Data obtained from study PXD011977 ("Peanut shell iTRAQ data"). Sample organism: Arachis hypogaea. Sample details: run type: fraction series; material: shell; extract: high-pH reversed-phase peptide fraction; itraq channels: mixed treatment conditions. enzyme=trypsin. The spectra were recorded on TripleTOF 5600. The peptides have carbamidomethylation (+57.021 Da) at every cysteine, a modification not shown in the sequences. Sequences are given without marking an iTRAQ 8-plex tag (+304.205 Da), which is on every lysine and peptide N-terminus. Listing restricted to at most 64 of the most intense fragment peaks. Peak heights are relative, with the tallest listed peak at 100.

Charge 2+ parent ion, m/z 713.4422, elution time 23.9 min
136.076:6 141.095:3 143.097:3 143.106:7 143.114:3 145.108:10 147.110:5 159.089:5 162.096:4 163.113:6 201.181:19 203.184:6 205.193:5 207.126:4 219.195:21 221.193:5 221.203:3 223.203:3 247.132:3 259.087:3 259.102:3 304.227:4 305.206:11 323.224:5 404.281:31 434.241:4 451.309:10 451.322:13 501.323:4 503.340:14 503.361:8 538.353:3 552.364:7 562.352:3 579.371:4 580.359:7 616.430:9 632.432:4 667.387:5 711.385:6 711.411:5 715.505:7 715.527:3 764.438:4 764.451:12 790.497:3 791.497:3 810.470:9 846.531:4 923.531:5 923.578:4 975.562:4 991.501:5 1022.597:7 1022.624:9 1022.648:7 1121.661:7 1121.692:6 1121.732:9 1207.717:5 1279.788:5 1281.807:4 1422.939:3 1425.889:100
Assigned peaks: 451.32: y1 +K, 580.36: y2 +E, 711.41: y3 +M, 810.47: y4 +V, 1022.62: y6 +VL, 404.28: b1 +V, 503.34: b2 +V, 616.43: b3 +L, 715.51: b4 +V, 846.53: b5 +M, 562.35: y2-H2O, 1425.89: precursor
Rank 1: VVLVMEK
ID confidence: good, 95%
Mods: only the fixed ones; Mass error: -13.2 ppm; Share of listed intensity explained: 41%; Bond coverage: 6 of 6; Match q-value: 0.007; Observed mass: 1424.870 Da; Order not shown by the fragments: none